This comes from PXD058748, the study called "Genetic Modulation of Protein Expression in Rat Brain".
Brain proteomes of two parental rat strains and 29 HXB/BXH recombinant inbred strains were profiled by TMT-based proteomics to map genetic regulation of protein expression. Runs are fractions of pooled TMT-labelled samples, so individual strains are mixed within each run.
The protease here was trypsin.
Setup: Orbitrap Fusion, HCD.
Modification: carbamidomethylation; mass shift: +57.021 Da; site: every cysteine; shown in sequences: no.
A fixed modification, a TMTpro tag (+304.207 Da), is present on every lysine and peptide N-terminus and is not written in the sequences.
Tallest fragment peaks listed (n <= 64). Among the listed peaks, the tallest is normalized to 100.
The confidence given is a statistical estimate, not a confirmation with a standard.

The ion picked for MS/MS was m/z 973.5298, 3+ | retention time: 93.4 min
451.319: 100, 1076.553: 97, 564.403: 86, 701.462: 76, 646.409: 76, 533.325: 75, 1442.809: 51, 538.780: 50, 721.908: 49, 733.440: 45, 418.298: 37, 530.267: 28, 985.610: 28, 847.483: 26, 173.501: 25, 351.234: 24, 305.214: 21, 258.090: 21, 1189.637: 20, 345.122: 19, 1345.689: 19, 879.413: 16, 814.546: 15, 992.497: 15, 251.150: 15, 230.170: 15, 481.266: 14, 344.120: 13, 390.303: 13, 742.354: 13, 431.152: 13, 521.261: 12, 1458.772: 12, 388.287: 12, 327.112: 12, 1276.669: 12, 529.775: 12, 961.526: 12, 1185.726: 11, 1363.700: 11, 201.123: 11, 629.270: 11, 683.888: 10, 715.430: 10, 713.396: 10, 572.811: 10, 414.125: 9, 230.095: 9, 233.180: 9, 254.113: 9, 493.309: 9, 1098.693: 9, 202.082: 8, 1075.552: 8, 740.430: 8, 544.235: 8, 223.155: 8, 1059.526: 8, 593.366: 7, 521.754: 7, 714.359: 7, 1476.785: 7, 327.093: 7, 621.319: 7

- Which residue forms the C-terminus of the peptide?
  Lysine, i.e. K.

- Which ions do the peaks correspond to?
  201.123 is int(LS); 202.082 is int(SN); 223.155 is int(LH-CO); 230.095 is int(PC-CO); 251.150 is int(LH); 258.090 is int(PC); 305.214 is whole tag; 327.112 is int(PCS-H2O); 344.120 is int(NND); 345.122 is int(PCS); 351.234 is y3²⁺; 390.303 is a1; 418.298 is b1; 431.152 is int(SNND); 451.319 is y1; 493.309 is y6²⁺; 533.325 is b2; 564.403 is y2; 593.366 is y8²⁺; 629.270 is int(PCSLGN); 646.409 is b3; 701.462 is y3; 713.396 is y10-NH3²⁺; 715.430 is b4-H2O; 721.908 is y10²⁺; 733.440 is b4; 814.546 is y4; 847.483 is b5; 961.526 is b6; 985.610 is y6; 1059.526 is b7-NH3; 1076.553 is b7; 1098.693 is y7; 1185.726 is y8; 1189.637 is b8; 1276.669 is b9; 1345.689 is b10-H2O; 1363.700 is b10; 1442.809 is y10; 1458.772 is b11-H2O; 1476.785 is b11

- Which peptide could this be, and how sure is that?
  {"LDLSNNDISSLPCSLGNLHLK": "secure, 99%"}

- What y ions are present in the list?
  y1, y2, y3, y4, y6, y7, y8 and y10.

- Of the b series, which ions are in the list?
  b1, b2, b3, b4, b5, b6, b7, b8, b9, b10 and b11.

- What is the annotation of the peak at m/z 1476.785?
  The ion b11 gives the peak at m/z 1476.785; it corresponds to the first 11 residues (LDLSNNDISSL), charge 1+.